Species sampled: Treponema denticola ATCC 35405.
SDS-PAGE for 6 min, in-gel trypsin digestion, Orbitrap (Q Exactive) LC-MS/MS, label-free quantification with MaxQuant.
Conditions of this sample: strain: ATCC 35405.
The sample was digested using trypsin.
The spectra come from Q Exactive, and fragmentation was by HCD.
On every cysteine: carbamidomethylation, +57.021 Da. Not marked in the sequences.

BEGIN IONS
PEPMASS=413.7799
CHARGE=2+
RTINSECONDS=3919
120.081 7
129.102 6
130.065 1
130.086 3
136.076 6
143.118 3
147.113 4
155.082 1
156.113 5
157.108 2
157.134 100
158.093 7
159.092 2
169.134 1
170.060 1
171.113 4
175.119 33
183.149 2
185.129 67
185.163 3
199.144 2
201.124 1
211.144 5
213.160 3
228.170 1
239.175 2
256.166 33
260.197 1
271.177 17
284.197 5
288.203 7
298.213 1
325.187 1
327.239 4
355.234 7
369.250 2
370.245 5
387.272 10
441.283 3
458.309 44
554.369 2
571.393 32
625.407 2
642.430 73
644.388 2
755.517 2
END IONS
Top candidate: ALALAVLR - 99%
Formula: C38H71N11O9
Error: +2.0 ppm
Share of listed intensity explained: 89%
Protein: Cytidylate kinase (cmk, Q73KY7)
Location: 37-44
Organism: Treponema denticola
Neutral mass: 825.545 Da
Residues whose order the peaks leave open: none
Identified fragments: internal-AV-CO at 143.118; y1-H2O at 157.108; a2 at 157.134; y1-NH3 at 158.093; internal-AV at 171.113; y1 at 175.119; b2 at 185.129; internal-VL-CO at 185.163; internal-VL at 213.160; a3 at 228.170; b3 at 256.166; y2-NH3 at 271.177; internal-LAV at 284.197; y2 at 288.203; internal-LAL at 298.213; internal-ALAV at 355.234; b4 at 369.250; y3-NH3 at 370.245; y3 at 387.272; y4-NH3 at 441.283; y4 at 458.309; y5-NH3 at 554.369; y5 at 571.393; y6-NH3 at 625.407; y6 at 642.430; y7 at 755.517